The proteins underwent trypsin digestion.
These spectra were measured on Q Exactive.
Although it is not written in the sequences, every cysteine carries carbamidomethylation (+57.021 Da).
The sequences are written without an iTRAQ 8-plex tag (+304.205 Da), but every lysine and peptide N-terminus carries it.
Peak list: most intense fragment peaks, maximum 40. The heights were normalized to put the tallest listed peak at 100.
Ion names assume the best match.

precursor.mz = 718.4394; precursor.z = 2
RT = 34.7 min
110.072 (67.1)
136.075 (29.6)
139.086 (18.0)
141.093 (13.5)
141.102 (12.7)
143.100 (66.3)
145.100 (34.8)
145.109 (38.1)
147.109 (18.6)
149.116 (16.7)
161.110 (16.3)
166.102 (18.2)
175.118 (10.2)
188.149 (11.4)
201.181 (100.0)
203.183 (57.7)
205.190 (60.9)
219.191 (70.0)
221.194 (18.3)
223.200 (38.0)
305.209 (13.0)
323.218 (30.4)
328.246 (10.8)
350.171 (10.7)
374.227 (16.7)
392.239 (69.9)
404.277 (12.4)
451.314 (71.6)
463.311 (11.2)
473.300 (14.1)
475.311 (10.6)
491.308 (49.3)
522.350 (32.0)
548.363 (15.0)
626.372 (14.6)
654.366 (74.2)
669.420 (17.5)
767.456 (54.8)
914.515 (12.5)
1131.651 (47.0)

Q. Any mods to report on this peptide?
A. No reportable modification.

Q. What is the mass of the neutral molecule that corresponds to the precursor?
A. The neutral mass is 1434.864 Da, from (m/z − 1.00728) × 2.

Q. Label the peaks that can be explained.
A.
- 451.314: y1
- 522.350: y2
- 669.420: y3
- 392.239: b1
- 491.308: b2
- 654.366: b3
- 767.456: b4
- 914.515: b5
- 473.300: b2-H2O
- 463.311: a2
- 626.372: a3
- 136.075: immonium Y
- 305.209: intact tag

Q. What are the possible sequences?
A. SVYIFAK 98%

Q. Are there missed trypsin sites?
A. The peptide contains none.